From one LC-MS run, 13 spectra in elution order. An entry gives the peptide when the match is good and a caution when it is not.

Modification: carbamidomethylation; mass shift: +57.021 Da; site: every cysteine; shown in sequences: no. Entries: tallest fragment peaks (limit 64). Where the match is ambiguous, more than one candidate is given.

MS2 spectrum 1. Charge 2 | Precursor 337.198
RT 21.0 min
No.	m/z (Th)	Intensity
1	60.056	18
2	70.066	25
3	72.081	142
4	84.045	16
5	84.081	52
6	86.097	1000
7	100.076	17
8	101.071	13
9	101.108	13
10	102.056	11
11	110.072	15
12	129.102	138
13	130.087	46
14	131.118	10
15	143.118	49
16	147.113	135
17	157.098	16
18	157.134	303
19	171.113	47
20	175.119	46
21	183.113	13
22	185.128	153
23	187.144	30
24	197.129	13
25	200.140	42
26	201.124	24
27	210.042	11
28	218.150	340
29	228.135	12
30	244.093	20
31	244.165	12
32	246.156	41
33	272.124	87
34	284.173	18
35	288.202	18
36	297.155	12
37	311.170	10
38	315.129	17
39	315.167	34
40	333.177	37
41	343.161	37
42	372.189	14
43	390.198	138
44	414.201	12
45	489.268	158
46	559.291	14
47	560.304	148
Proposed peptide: LAVGDAK
Est. probability: 95%
Matched intensity: 89% | Observed mass: 672.381 Da | Residues the ladder does not order: none
Fragment ions:
72.081	immonium V
84.081	immonium K-NH3
86.097	immonium L/I
101.108	immonium K
129.102	y1-H2O
130.087	y1-NH3
143.118	internal AV-CO
147.113	y1
157.098	internal VG
157.134	a2
171.113	internal AV
185.128	b2
200.140	y2-H2O
201.124	y2-NH3
218.150	y2
228.135	internal AVG
244.093	internal GDA
272.124	internal VGD
315.167	y3-H2O
333.177	y3
343.161	internal AVGD
372.189	y4-H2O
390.198	y4
489.268	y5
560.304	y6

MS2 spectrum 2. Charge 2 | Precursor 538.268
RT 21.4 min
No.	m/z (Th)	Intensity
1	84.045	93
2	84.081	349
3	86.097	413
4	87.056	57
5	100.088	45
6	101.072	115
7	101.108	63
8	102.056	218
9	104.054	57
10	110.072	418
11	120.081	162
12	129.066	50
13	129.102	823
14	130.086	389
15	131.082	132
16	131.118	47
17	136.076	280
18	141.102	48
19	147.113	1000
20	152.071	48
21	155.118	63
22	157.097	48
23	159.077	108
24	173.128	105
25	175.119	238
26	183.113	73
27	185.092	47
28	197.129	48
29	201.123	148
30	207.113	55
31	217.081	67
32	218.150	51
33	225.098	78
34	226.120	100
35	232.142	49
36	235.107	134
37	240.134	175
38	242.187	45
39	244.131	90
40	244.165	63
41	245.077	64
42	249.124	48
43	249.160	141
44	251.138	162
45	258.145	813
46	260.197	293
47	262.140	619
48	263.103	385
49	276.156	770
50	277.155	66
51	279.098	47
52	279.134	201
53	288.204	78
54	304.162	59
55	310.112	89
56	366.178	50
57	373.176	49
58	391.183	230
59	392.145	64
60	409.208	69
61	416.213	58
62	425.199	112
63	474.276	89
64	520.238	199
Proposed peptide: unknown
Observed mass: 1074.521 Da

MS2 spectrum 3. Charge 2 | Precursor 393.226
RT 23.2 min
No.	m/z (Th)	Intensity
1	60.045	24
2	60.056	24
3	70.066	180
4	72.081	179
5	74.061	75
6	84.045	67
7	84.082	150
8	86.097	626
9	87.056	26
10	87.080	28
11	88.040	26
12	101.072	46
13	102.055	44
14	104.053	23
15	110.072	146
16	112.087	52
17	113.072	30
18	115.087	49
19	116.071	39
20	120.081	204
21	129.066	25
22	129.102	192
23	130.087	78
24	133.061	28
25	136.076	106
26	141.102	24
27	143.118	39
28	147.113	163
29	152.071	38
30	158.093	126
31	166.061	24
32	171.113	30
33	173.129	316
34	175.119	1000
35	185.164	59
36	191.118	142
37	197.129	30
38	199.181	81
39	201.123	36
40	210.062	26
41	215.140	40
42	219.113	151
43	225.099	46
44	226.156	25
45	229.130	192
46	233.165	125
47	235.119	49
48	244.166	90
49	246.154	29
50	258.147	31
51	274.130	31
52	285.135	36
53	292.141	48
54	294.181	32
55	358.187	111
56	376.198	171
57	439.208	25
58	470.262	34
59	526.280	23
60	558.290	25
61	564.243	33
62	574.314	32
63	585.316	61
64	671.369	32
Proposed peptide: no confident match
Observed mass: 784.437 Da

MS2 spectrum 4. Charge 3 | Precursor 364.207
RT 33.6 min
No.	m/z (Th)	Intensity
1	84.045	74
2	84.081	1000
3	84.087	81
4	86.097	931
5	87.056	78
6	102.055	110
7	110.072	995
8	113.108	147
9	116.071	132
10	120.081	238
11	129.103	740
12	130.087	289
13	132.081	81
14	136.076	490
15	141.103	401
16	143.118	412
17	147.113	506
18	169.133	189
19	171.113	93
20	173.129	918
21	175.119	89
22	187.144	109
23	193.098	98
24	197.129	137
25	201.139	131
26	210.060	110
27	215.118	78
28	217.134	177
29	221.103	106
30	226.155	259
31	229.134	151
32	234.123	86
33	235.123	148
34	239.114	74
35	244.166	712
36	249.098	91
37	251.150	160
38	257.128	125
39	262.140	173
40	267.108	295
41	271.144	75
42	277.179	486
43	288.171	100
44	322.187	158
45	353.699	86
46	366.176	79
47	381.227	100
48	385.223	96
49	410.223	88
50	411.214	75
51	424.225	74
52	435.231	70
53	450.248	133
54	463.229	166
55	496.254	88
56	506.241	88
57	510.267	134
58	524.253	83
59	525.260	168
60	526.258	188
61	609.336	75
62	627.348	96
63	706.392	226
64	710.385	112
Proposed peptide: IRDQKQFR
Est. probability: 25%
Observed mass: 1089.599 Da
Fragment ions:
84.045	immonium Q-NH3
84.081	immonium K-NH3
86.097	immonium L/I
120.081	immonium F
175.119	y1
322.187	y2
353.699	y5++
385.223	b3
411.214	y6++
450.248	y3
496.254	b4-NH3
706.392	y5

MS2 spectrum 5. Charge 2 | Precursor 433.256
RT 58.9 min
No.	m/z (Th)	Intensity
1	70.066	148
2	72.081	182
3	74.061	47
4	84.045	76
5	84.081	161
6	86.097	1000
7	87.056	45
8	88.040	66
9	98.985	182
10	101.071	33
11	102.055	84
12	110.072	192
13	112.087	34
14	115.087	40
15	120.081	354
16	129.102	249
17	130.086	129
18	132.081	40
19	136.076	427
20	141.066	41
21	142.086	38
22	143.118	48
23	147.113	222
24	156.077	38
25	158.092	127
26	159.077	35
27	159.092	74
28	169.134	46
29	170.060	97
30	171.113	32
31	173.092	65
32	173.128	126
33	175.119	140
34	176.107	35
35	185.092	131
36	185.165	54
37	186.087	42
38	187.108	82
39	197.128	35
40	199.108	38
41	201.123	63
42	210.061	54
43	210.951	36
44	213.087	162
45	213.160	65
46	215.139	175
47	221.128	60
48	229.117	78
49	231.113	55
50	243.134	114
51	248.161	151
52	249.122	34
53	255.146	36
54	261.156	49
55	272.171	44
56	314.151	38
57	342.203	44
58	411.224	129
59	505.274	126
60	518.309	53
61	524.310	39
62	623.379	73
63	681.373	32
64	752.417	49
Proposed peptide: IEVIYTK
Est. probability: 95%
Matched intensity: 53% | Observed mass: 864.497 Da | Residues the ladder does not order: none
Fragment ions:
72.081	immonium V
74.061	immonium T
84.045	immonium E-H2O
84.081	immonium K-NH3
86.097	immonium L/I
102.055	immonium E
129.102	y1-H2O
130.086	y1-NH3
136.076	immonium Y
147.113	y1
185.165	internal VI-CO
201.123	internal EV-CO
213.160	internal VI
215.139	a2
229.117	internal EV
243.134	b2
248.161	y2
342.203	b3
411.224	y3
524.310	y4
623.379	y5
752.417	y6

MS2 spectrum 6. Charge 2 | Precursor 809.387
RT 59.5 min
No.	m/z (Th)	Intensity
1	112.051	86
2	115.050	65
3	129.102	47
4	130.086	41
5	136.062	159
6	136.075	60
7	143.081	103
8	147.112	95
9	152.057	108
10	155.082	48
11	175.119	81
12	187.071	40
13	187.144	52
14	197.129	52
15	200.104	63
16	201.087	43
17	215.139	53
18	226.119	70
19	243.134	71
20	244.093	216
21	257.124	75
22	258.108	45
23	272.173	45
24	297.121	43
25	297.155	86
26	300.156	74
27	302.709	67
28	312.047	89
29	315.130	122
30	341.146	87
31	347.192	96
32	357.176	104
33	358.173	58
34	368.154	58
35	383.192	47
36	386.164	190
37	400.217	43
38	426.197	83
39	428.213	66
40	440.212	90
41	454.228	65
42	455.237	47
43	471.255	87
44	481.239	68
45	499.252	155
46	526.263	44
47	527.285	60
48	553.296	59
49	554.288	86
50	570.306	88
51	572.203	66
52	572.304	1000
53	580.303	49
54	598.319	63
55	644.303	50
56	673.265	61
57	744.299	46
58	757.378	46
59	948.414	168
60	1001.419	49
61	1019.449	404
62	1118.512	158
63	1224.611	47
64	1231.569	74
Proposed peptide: unassigned
Observed mass: 1616.759 Da

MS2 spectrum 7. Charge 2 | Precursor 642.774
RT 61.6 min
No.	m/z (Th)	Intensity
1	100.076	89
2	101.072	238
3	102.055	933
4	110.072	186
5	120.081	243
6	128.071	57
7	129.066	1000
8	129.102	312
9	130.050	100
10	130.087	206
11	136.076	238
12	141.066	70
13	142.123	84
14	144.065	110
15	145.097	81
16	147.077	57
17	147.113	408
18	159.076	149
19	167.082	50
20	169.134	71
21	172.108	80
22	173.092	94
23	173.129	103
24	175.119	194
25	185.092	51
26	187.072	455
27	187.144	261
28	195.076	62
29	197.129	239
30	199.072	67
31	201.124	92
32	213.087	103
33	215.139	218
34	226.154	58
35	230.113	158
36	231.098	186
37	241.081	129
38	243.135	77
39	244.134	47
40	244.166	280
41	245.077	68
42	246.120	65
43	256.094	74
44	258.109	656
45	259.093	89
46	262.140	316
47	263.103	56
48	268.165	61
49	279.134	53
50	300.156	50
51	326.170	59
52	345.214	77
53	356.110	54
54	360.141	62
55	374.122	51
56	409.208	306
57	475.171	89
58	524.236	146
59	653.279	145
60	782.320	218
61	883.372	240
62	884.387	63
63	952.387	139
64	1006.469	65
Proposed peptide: no peptide assigned
Observed mass: 1283.533 Da

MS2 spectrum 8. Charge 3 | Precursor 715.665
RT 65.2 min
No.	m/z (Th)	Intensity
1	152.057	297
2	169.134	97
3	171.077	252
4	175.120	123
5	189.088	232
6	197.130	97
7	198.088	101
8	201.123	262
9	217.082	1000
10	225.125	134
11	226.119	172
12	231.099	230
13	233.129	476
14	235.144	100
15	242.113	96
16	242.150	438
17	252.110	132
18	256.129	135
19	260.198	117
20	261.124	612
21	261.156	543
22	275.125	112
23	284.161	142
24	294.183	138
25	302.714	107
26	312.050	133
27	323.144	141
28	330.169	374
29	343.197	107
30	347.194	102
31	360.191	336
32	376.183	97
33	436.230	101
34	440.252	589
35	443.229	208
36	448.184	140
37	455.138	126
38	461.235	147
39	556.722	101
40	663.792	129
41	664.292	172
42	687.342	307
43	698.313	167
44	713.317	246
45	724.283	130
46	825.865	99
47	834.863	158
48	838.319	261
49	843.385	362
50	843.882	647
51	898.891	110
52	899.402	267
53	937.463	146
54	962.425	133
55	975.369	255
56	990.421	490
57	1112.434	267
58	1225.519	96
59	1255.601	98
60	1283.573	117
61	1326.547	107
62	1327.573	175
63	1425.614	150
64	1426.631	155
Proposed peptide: unassigned
Observed mass: 2143.973 Da

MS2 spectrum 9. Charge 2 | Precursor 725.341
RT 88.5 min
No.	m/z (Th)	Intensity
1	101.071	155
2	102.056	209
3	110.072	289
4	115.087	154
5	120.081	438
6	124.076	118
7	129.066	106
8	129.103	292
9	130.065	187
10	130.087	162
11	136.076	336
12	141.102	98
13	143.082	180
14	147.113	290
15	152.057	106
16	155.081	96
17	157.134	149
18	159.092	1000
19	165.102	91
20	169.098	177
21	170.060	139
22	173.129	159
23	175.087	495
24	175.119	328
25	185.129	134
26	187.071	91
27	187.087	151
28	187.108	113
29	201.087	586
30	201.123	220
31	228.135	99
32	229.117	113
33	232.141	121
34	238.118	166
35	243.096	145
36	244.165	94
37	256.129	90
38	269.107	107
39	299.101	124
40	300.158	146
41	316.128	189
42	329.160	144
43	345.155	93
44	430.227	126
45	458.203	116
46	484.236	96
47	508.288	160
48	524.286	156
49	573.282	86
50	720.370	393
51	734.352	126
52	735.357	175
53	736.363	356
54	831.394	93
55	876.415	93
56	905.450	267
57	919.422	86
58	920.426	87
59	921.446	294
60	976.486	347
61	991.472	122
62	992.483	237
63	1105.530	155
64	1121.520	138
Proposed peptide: unidentified
Observed mass: 1448.667 Da

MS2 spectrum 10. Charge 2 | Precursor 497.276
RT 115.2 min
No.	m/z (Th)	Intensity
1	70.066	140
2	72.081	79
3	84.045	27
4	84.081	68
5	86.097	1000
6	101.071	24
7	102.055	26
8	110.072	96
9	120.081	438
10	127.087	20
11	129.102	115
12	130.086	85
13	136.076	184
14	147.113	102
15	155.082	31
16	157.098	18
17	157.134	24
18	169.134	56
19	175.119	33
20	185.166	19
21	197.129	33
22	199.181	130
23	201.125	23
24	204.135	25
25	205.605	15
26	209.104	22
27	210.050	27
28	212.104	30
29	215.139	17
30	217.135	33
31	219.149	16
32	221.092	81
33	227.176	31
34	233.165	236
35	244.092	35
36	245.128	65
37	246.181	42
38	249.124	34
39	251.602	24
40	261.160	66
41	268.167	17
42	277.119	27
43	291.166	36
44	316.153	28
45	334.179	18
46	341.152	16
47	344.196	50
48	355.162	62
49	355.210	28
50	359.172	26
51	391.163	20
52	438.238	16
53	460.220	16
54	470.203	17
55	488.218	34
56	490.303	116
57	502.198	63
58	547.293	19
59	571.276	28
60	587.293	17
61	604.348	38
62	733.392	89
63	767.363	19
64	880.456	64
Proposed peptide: ISKM(+15.99)KEGGK
Est. probability: 70%
Observed mass: 992.537 Da
Fragment ions:
84.045	immonium E-H2O
84.081	immonium K-NH3
86.097	immonium L/I
102.055	immonium E
129.102	y1-H2O
130.086	y1-NH3
147.113	y1
201.125	b2
204.135	y2
244.092	internal EGG
261.160	y3
604.348	b5
733.392	b6
880.456	y8

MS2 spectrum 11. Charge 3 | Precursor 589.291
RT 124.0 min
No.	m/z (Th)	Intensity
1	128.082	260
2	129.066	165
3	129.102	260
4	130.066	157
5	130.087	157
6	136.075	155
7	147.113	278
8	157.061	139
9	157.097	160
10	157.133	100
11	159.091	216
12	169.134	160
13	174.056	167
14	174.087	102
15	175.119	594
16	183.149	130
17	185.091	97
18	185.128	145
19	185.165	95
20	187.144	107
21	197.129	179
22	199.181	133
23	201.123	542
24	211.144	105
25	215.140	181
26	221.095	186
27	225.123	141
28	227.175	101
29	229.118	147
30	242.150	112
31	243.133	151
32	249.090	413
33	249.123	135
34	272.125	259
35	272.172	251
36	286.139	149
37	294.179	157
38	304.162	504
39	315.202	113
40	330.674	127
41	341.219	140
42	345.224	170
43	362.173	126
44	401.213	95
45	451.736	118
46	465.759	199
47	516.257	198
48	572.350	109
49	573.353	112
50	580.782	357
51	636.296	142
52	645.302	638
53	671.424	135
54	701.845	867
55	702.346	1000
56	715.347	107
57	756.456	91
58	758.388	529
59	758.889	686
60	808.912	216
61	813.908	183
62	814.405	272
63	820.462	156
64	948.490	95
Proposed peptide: unassigned
Observed mass: 1764.851 Da

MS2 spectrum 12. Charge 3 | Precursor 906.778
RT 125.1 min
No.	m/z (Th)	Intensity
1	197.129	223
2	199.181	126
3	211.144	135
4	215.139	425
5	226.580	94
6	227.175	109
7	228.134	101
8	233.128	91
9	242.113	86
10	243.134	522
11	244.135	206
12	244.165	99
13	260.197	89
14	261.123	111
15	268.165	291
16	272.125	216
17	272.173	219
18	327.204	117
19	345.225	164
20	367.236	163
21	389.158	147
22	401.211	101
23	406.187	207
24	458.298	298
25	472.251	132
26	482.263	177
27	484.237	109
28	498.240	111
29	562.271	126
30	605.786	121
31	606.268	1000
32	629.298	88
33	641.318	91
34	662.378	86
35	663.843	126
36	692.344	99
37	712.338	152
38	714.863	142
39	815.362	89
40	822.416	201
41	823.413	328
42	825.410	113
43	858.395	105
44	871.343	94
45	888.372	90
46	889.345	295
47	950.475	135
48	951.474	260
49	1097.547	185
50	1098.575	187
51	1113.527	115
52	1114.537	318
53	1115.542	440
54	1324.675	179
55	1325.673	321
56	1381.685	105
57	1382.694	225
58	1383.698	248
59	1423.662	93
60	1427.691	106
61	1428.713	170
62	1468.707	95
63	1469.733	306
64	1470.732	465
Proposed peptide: no confident match
Observed mass: 2717.312 Da

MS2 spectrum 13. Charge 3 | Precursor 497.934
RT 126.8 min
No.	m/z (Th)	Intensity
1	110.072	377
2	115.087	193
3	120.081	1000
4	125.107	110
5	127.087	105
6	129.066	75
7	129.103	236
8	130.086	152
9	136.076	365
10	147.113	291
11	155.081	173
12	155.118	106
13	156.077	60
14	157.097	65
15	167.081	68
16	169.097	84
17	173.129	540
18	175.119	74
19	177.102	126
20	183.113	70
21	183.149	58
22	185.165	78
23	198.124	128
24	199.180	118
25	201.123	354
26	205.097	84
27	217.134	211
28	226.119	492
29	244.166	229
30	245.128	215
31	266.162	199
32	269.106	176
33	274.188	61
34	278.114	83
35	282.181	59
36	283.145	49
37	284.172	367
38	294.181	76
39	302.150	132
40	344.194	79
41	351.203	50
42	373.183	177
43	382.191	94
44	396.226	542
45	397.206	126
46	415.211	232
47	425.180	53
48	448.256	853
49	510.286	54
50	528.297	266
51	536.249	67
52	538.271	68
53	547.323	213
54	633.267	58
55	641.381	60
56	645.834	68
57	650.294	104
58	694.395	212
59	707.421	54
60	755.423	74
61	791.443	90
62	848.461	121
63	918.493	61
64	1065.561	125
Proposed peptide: not identified
Observed mass: 1490.780 Da

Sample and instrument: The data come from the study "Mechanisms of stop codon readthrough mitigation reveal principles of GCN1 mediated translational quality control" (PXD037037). The study's record names Caenorhabditis elegans and Homo sapiens. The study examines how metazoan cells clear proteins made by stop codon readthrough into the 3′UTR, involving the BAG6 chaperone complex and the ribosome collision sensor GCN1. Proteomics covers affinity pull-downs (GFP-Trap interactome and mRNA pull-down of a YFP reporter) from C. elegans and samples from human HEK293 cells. Cleaved with trypsin. MS/MS on Q Exactive HF, fragmentation by HCD.